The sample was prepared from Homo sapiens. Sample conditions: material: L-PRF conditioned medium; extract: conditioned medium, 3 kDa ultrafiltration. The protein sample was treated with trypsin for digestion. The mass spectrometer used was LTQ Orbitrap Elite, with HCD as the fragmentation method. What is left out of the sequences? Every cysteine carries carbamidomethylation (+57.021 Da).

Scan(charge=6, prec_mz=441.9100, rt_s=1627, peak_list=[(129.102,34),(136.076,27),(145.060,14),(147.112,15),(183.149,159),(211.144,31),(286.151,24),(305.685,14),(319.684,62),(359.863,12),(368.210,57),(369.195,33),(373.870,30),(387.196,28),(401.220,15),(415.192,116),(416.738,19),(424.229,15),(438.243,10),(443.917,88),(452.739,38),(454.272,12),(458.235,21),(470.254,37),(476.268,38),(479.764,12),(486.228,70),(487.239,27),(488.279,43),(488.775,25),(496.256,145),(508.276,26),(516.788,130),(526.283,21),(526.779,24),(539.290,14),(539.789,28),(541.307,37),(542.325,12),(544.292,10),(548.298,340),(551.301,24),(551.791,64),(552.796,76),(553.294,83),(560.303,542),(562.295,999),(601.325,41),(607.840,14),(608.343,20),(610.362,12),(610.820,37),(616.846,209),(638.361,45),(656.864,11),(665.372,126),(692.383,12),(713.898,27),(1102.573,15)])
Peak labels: y1-H2O 129.102 | immonium Y 136.076 | int. SG 145.060 | y1 147.112 | int. PI-CO 183.149 | int. PI 211.144 | b2 286.151 | y11+++ 373.870 | a3 387.196 | b3 415.192 | int. RP[Oxidation]AP 438.243 | y13+++ 443.917 | y4-NH3 454.272 | a4 458.235 | b8++ 470.254 | y14+++ 476.268 | y9-NH3++ 479.764 | b4 486.228 | y9++ 488.279 | y10-NH3++ 508.276 | y10++ 516.788 | b9++ 526.779 | y11-H2O++ 551.301 | y11-NH3++ 551.791 | b10-H2O++ 553.294 | y11++ 560.303 | b10++ 562.295 | y12-H2O++ 607.840 | y12-H2O++ isotope 608.343 | b11++ 610.820 | y12++ 616.846 | int. PSLRP[Oxidation]A 638.361 | y13-NH3++ 656.864 | y13++ 665.372 | y14++ 713.898 | y11-NH3 1102.573
Match: REEAPSLRP[Oxidation]APPPISGGGYRARPAK [75%] / REEAP[Oxidation]SLRPAPPPISGGGYRARPAK [10%]
Localization is not certain.
Protein's organism: Homo sapiens